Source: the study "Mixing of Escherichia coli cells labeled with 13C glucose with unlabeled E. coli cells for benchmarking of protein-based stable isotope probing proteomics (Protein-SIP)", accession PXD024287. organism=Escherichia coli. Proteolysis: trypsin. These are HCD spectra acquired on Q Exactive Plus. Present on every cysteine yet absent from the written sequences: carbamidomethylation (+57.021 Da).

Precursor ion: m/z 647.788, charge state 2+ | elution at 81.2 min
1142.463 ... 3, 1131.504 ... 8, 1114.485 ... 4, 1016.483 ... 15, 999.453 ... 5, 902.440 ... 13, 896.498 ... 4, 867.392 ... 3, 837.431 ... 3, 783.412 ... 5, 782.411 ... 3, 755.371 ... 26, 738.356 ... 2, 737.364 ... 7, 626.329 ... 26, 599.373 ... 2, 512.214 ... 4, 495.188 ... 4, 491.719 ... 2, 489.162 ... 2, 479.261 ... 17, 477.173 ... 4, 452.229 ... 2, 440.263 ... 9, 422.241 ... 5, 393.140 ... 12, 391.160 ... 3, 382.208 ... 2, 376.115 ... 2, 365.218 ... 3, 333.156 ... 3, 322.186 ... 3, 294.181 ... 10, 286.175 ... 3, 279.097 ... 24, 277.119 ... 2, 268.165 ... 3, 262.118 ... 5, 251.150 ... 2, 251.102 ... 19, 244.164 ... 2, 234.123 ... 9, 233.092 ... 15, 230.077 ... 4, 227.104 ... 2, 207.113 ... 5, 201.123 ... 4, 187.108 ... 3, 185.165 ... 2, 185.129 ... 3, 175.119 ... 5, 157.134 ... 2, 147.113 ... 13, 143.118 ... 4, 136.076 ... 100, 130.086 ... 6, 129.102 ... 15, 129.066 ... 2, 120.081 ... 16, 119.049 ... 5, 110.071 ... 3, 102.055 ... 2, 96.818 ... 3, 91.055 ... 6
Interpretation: YDNFEFGGAFK - high, 99%
Mods: none | Molecular formula: C62H79N13O18 | Calculated monoisotopic mass: 1293.5666 Da | Matched intensity: 74% | Bonds covered: 10 of 10 | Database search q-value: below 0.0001 | Protein match: Outer membrane protease OmpP (ompP, P34210) | Location: 209-219 | Taxon: Escherichia coli | Precursor neutral mass: 1293.561 Da
What each peak is: y1 +K (147.113), y2 +F (294.181), y3 +A (365.218), y4 +G (422.241), y5 +G (479.261), y6 +F (626.329), y7 +E (755.371), y8 +F (902.440), y9 +N (1016.483), y10 +D (1131.504), b2 +YD (279.097), b3 +N (393.140), y1-H2O (129.102), y1-NH3 (130.086), y7-H2O (737.364), y9-NH3 (999.453), y10-NH3 (1114.485), b3-NH3 (376.115), a2 (251.102), int. GA (129.066), int. DN (230.077), int. NF-CO (234.123), int. NF (262.118), int. FE (277.119), int. FGGA (333.156), int. NFE (391.160), immonium E (102.055), immonium F (120.081), immonium Y (136.076)